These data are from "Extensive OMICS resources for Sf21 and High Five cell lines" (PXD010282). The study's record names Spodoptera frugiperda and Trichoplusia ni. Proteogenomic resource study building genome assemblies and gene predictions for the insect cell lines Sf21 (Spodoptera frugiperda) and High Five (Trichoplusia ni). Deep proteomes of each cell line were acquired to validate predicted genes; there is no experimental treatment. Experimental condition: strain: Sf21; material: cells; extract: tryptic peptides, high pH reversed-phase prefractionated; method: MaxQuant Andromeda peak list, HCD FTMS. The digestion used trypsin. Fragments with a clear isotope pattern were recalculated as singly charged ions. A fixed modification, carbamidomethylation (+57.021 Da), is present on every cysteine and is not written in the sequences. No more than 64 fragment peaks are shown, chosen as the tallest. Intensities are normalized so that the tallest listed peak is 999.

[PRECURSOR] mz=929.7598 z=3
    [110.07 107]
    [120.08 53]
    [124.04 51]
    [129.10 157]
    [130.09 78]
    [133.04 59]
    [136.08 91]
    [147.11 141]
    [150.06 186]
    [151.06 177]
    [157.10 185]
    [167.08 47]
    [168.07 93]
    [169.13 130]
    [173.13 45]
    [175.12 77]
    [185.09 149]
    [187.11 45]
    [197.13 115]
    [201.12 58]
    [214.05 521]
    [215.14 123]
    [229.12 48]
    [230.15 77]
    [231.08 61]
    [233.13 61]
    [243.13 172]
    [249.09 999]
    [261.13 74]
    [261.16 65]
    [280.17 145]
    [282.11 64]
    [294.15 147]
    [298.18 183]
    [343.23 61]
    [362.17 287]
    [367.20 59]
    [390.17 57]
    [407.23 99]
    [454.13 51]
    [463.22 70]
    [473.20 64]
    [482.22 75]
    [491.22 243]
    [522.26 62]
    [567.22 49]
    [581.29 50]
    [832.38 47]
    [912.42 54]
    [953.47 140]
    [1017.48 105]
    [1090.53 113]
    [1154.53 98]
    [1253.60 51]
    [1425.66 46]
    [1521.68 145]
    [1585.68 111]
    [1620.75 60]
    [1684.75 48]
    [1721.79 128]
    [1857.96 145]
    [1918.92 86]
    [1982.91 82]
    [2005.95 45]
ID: TM(+15.99)IEIDSPVTVCGDVHGQFYDLM(+15.99)K (confidence 0.99)
Molecular formula: C120H187N29O41S3 | Calculated monoisotopic mass: 2786.2601 Da | Cleavages seen: 13 of 23 | Observed mass: 2786.258 Da | Stretches of unproven order: T1-M2, I5-T10, C12-D14, G17-Q18, F19-Y20
Peaks accounted for:
  110.07 imm(H)
  120.08 imm(F)
  129.10 y1-H2O
  130.09 y1-NH3
  133.04 imm(C(cam))
  136.08 imm(Y)
  147.11 y1
  185.09 b2-CH4SO
  230.15 y2-CH4SO
  231.08 b2-H2O
  249.09 b2
  294.15 y2
  298.18 b3-CH4SO
  343.23 y3-CH4SO
  362.17 b3
  390.17 int M(+15.99)IE
  407.23 y3
  463.22 a4
  473.20 b4-H2O
  491.22 b4
  522.26 y4
  832.38 y6
  953.47 y8-CH4SO
  1017.48 y8
  1090.53 y9-CH4SO
  1154.53 y9
  1253.60 y10
  1521.68 y13-CH4SO
  1585.68 y13
  1620.75 y14-CH4SO
  1684.75 y14
  1721.79 y15-CH4SO